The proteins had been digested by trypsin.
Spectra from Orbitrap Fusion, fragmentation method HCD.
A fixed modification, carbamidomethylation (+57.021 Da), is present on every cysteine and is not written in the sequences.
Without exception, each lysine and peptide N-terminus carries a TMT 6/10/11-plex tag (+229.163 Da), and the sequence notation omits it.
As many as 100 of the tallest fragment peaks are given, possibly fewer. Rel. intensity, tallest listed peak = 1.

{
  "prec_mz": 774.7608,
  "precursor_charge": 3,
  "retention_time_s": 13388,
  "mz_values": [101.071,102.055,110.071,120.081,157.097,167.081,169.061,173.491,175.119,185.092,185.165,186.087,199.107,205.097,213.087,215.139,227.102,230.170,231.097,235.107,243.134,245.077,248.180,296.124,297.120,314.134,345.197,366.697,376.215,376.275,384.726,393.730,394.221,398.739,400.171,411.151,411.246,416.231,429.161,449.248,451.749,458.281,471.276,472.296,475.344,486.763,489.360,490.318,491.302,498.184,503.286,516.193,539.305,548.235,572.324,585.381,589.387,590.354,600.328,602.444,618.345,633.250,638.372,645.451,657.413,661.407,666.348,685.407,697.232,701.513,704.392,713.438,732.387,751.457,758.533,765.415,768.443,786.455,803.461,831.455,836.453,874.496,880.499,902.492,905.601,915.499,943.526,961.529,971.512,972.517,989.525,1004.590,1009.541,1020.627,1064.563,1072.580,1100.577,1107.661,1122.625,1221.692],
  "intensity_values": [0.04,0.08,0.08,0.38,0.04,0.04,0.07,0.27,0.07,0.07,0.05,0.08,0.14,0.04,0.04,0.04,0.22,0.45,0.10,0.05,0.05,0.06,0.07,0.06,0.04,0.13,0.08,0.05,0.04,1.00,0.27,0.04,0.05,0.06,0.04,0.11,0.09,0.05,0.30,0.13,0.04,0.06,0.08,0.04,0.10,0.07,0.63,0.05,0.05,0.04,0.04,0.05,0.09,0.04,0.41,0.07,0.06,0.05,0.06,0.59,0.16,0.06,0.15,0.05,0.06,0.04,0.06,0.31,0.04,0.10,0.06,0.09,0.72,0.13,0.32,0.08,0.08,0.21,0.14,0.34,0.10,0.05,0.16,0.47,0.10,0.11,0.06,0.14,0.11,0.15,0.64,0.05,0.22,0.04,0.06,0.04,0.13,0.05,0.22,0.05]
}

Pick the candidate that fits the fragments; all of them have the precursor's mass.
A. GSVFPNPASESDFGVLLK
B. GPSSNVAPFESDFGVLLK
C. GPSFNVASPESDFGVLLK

The answer is C. Matching the b and y ions to the spectrum gives 9 for A, 9 for B and 14 for C.

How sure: 99%
Annotated peaks:
- imm(E), 102.055
- imm(F), 120.081
- int(GV), 157.097
- int(PS-H2O), 167.081
- int(PS), 185.092
- int(PE-CO), 199.107
- int(FG), 205.097
- int(PE), 227.102
- intact tag, 230.170
- int(SF), 235.107
- int(SPE-H2O), 296.124
- int(SPE), 314.134
- y1, 376.275
- int(PESD), 429.161
- b3, 471.276
- y2, 489.360
- a4, 590.354
- b4-H2O, 600.328
- y3, 602.444
- b4, 618.345
- int(PESDFG), 633.250
- y4, 701.513
- a5, 704.392
- b5, 732.387
- y5, 758.533
- a6, 803.461
- b6, 831.455
- a7, 874.496
- b7, 902.492
- y6, 905.601
- a8, 961.529
- b8-H2O, 971.512
- b8, 989.525
- y17-H2O 2+, 1009.541
- y7, 1020.627
- y8, 1107.661
Probable co-eluting peptide: DINITEGQVLEEIVQHVR, charge 3, m/z 774.43; its peaks: y1 175.119, y3 411.246, b2 458.281, y4 539.305, b3 572.324, y5 638.372, b4 685.407, y6 751.457, b5 786.455, y7 880.499, b6 915.499, b7 972.517, b8 1100.577, y9 1122.625, y10 1221.692